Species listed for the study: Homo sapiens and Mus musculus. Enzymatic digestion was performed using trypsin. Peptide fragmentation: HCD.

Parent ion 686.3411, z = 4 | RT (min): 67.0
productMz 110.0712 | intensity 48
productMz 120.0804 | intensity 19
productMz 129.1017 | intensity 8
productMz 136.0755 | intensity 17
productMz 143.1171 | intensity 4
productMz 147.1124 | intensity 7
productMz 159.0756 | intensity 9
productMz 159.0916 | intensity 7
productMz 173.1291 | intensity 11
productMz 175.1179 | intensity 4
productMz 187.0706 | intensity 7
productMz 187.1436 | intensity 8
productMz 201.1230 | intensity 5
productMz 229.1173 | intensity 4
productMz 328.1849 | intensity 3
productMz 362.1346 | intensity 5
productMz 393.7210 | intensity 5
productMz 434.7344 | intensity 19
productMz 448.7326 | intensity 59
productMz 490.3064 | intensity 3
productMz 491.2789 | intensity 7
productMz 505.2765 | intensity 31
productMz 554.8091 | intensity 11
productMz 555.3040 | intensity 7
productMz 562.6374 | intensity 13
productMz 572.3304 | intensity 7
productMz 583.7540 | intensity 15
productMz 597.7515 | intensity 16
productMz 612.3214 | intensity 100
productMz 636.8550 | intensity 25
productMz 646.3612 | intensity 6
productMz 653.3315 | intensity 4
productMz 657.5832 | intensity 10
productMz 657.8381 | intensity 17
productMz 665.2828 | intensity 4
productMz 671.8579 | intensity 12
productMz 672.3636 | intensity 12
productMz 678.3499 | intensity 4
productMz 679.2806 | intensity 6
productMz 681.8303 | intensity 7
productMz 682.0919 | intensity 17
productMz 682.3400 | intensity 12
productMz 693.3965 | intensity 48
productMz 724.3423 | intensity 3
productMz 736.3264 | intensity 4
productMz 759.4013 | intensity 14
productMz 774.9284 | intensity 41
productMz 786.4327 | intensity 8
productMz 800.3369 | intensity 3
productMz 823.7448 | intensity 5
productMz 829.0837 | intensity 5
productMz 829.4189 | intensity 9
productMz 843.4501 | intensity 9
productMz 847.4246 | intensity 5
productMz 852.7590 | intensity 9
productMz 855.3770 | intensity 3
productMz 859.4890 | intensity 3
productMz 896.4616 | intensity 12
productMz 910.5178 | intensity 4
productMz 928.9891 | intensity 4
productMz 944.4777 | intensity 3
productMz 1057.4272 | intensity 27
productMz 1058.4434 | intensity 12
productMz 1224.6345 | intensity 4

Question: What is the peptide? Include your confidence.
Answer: DAAYRFMSDHYLEVLREPAVFGR [0.99]

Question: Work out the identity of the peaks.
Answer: y1 (175.1179), y6 (646.3612), y10 2+ (572.3304), y11 2+ (636.8550), y12 2+ (693.3965), y13 2+ (774.9284), y14 2+ (843.4501), y14 3+ (562.6374), y16 2+ (944.4777), y20 3+ (829.0837), y21 3+ (852.7590), y22 4+ (657.5832), b2 (187.0706), b6 (724.3423), b7 (855.3770), b9 (1057.4272), b10 2+ (597.7515), b11 2+ (679.2806), b13 2+ (800.3369), a2 (159.0756), p-H2O 4+ (681.8303), p-NH3 4+ (682.0919), internal EV-CO (201.1230), internal EV (229.1173), H immonium (110.0712), F immonium (120.0804), Y immonium (136.0755), y22 4+ isotope (657.8381), p-NH3 4+ isotope (682.3400), y20 3+ isotope (829.4189)